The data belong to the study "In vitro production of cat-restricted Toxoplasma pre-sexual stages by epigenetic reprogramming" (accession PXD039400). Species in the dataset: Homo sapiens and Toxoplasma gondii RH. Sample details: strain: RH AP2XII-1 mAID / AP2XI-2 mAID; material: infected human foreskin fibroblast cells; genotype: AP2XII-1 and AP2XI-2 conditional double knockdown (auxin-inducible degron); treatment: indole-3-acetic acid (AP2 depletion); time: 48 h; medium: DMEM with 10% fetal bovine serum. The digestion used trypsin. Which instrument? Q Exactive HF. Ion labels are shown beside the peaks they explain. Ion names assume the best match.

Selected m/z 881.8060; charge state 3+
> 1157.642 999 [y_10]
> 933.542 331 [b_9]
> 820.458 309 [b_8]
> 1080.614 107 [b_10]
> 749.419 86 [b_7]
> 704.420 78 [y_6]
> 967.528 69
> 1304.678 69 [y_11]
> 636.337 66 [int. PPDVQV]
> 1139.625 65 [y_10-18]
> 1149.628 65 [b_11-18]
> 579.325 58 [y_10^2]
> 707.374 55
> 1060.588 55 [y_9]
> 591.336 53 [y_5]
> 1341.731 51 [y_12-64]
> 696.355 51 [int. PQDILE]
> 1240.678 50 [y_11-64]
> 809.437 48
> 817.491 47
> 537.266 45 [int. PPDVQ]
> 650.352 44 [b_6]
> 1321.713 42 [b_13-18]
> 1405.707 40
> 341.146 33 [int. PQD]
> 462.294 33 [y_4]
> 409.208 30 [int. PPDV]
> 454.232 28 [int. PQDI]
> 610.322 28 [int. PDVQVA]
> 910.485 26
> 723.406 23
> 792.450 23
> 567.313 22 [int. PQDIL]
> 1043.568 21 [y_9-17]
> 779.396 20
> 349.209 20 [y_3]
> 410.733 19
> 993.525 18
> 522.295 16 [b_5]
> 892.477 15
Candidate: LPPDVQVALFSATM[Oxidation]PQDILELTTK (secure)
Modifications: oxidation on M14
Molecular formula: C119H195N27O38S
Theoretical neutral mass: 2642.3877 Da
Intensity explained: 88%
Cleavages seen: 13 of 23
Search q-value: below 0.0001
Source protein: RNA helicase (BN1205_001330, A0A0F7VFL4)
Residues: 209-232
Taxon: Toxoplasma gondii